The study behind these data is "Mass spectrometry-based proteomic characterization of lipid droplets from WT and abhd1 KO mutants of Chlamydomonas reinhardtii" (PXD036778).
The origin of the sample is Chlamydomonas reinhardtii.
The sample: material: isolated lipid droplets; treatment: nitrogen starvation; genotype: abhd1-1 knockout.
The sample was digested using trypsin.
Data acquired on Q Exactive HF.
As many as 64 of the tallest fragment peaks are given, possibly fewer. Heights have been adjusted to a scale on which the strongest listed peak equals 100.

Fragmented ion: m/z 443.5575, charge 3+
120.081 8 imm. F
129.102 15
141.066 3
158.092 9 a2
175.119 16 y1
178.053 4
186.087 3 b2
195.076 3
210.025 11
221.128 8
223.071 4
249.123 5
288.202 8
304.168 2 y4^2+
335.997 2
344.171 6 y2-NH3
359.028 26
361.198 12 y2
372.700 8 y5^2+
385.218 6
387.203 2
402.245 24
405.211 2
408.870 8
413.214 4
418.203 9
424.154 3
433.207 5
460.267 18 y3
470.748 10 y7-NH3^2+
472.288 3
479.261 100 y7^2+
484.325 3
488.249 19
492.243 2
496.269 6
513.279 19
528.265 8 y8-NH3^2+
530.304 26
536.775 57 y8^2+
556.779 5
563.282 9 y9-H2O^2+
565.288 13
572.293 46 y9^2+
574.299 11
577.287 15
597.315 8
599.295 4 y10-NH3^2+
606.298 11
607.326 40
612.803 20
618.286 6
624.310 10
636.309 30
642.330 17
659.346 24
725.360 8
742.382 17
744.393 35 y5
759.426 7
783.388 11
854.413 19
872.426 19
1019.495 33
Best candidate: NAADGRHFVWR - high, 99%
Mods: none; Calculated mass: 1327.6534 Da; Error: -2.1 ppm; Intensity explained: 39%; Backbone bonds with an ion: 8 of 10; Measured neutral mass: 1327.651 Da